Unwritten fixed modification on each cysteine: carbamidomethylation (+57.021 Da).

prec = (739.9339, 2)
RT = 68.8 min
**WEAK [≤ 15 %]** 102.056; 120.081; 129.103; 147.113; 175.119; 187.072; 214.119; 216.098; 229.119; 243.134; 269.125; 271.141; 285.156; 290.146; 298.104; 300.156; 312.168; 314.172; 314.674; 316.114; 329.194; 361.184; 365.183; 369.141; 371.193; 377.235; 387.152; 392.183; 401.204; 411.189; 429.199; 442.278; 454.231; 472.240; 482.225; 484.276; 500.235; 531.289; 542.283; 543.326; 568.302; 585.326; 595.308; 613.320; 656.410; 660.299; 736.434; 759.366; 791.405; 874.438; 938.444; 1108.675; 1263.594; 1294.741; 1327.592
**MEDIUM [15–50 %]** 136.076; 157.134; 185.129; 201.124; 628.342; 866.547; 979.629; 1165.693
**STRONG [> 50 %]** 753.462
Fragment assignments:
* 102.06 = immonium E
* 157.13 = a2+
* 175.12 = y1+
* 185.13 = b2+
* 187.07 = int. EG
* 243.13 = int. LE
* 298.10 = int. EGE-H2O
* 300.16 = int. LEG
* 312.17 = y3-NH3+
* 314.17 = b3+
* 316.11 = int. EGE
* 329.19 = y3+
* 371.19 = b4+
* 377.24 = y7++
* 429.20 = int. LEGE
* 442.28 = y4+
* 472.24 = a5+
* 482.23 = b5-H2O+
* 500.24 = b5+
* 543.33 = y5+
* 585.33 = a6+
* 595.31 = b6-H2O+
* 613.32 = b6+
* 656.41 = y6+
* 736.43 = y7-NH3+
* 753.46 = y7+
* 866.55 = y8+
* 979.63 = y9+
* 1108.68 = y10+
* 1165.69 = y11+
* 1294.74 = y12+
Possible sequences:
1. ALEGEIIPLTLPGR (firm, 99%)
PTMs: none | Formula: C67H115N17O20 | Calculated mass: 1477.8504 Da | Matched intensity: 63% | Bond coverage: 11 of 13 | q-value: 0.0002 | Protein: Epidermal growth factor receptor substrate 15-like 1 isoform X1 (LOC116308367, A0A6P8J4M2) | Residues: 195-208
Likely also present: DLYANTVLSGGSTM(ox)YPGIADR, charge 3, m/z 739.69; its peaks: b2+ 229.12, y2+ 290.15, y3+ 361.18, b3+ 392.18, y5+ 531.29, y6+ 628.34, y7+ 791.41, y8+ 938.44, y13+ 1327.59

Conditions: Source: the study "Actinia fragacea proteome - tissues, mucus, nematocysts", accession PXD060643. Taxonomy: Actinia fragacea. Recorded for this sample: extract: SDT buffer protein extract, trypsin digest. Digest: trypsin. MS2 spectra: HCD, acquired on Q Exactive HF.